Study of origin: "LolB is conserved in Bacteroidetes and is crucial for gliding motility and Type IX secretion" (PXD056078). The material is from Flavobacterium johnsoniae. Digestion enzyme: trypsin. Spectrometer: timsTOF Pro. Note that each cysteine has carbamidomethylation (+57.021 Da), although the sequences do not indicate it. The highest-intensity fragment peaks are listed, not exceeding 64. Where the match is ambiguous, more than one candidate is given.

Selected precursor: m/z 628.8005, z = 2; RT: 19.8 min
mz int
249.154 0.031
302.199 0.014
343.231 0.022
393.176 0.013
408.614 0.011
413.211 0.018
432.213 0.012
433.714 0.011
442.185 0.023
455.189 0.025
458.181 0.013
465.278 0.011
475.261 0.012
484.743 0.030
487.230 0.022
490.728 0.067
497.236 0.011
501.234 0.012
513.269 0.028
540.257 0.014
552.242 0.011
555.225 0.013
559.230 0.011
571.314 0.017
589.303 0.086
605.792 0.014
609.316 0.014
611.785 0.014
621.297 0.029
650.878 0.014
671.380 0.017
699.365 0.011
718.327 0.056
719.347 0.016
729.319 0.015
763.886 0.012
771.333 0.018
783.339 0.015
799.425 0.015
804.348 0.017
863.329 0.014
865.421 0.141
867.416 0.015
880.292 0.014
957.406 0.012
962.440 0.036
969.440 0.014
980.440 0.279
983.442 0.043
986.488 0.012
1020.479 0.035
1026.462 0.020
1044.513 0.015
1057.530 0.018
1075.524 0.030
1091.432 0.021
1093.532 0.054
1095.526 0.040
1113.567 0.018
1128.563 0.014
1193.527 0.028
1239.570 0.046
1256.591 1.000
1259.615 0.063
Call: YIDFENKDGR [0.99]
Mods: none
Chemical formula: C55H81N15O19
Monoisotopic mass: 1255.5833 Da
Backbone bonds with an ion: 5 of 9
Specificity: one end was not made by the enzyme
Interpreted peaks:
mz,ion
475.26,y4
589.30,y5
865.42,y7
980.44,y8
490.73,y8++
1093.53,y9
962.44,y8-H2O
1075.52,y9-H2O
1256.59,parent